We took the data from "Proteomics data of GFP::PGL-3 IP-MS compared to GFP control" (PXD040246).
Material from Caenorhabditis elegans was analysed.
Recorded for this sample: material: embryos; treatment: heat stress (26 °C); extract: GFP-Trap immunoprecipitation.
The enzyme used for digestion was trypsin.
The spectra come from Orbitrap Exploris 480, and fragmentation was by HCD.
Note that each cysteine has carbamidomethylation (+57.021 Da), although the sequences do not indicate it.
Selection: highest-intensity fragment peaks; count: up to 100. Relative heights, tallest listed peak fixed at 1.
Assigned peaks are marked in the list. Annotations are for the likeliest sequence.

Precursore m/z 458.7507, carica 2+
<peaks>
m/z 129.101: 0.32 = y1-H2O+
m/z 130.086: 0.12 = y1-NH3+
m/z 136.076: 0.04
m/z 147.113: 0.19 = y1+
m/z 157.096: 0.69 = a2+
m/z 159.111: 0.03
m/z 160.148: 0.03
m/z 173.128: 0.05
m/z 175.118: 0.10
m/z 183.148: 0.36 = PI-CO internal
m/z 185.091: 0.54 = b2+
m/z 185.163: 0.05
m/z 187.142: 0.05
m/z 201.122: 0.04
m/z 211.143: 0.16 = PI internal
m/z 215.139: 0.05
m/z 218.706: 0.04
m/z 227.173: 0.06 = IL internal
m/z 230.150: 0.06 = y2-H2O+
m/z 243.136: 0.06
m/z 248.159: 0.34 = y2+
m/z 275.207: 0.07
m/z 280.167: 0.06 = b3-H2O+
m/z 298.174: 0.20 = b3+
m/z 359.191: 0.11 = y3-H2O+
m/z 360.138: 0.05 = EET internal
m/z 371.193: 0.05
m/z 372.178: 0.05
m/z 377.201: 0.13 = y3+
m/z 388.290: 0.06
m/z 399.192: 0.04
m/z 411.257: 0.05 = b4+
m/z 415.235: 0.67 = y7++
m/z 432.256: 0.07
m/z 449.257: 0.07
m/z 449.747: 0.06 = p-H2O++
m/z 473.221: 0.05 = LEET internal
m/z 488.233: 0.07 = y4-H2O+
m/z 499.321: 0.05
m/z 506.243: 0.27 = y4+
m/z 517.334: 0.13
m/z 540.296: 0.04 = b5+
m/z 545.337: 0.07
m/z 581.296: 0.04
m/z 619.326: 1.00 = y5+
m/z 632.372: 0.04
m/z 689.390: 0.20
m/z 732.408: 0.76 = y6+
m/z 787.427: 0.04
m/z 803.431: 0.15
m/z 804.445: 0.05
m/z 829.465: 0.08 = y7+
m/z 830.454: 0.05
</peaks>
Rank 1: SPILEETK (prob. 99%)
Molecular formula: C40H69N9O15; Calculated monoisotopic mass: 915.4913 Da; Precursor mass error: -4.9 ppm; Matched intensity: 78%; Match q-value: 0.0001